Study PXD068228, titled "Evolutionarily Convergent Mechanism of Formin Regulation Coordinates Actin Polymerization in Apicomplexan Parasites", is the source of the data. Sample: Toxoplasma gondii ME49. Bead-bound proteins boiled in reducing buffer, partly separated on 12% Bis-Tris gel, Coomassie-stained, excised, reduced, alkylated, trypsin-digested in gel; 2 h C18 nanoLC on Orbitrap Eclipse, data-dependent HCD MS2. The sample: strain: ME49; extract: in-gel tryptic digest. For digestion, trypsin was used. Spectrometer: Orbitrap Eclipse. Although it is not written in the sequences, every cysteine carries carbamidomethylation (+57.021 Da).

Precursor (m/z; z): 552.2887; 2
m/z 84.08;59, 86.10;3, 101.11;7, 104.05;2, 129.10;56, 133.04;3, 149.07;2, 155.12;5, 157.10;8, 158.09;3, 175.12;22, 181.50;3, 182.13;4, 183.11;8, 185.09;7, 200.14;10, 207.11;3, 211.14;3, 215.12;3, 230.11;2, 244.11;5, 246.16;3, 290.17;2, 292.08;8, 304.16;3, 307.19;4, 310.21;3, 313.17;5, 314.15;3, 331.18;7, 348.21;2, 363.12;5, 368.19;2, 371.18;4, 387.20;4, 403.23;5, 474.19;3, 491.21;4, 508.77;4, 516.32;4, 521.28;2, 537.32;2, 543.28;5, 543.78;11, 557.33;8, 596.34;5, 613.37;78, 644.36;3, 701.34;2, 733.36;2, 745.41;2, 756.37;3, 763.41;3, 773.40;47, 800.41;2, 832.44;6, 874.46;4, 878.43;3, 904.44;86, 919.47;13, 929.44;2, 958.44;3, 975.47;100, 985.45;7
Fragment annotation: y1 +R at 175.12, y2 +E at 304.16, y3 +V at 403.23, y4 +I at 516.32, y5 +P at 613.37, y5^2+ at 307.19, y6 +C at 773.40, y6^2+ at 387.20, y7 +M at 904.44, y8 +A at 975.47, b2 +KA at 200.14, b3 +M at 331.18, b4 +C at 491.21, b6 +PI at 701.34, b7 +V at 800.41, y1-NH3 at 158.09, y5-NH3 at 596.34, y6-NH3 at 756.37, y8-NH3 at 958.44, b2-H2O at 182.13, b2-NH3 at 183.11, b3-H2O at 313.17, b3-NH3 at 314.15, b4-NH3 at 474.19, a1 at 101.11, prec-H2O^2+ at 543.28, prec-NH3^2+ at 543.78, PI internal at 211.14, MC internal at 292.08, PIV internal at 310.21, AMC internal at 363.12, K-NH3 immonium at 84.08, L/I immonium at 86.10, M immonium at 104.05, C(cam) immonium at 133.04
Likeliest peptide: KAMCPIVER
ID confidence: very strong
Could also be: none
Formula: C46H82N14O13S2 | Monoisotopic mass: 1102.5627 Da | Precursor mass error: +0.1 ppm | Explained intensity: 76% | Backbone bonds with an ion: 8 of 8 | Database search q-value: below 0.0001 | Source protein: Ribosomal protein RPS5 (RPS5, A0A125YNF9) | Residues: 51-59 | Taxon: Toxoplasma gondii | Order not shown by the fragments: none